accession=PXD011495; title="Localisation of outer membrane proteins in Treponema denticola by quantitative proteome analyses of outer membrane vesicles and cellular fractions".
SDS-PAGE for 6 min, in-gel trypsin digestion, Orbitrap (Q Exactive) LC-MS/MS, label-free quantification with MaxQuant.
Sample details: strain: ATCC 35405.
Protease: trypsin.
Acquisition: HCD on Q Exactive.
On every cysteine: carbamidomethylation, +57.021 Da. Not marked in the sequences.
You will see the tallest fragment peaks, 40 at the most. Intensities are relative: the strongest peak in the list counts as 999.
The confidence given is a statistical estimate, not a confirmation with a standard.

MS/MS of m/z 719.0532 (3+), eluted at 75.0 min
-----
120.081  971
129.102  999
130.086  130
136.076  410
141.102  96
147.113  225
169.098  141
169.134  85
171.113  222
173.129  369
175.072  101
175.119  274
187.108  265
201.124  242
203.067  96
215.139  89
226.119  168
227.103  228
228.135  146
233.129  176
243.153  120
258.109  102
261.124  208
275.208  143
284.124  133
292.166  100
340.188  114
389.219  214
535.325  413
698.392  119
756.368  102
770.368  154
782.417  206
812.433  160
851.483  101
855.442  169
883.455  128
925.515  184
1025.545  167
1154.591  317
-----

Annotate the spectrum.
120.081 imm(F), 129.102 y1-H2O+, 130.086 y1-NH3+, 136.076 imm(Y), 147.113 y1+, 175.072 a2+, 203.067 b2+, 275.208 y2+, 284.124 b3-H2O+, 340.188 int(PEI), 389.219 int(PYK), 535.325 y4+, 698.392 y5+, 770.368 b7+, 812.433 y6+, 883.455 b8+, 925.515 y7+

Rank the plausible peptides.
{"DSVNKPEIFSILNYPYKK": "high, 99%"}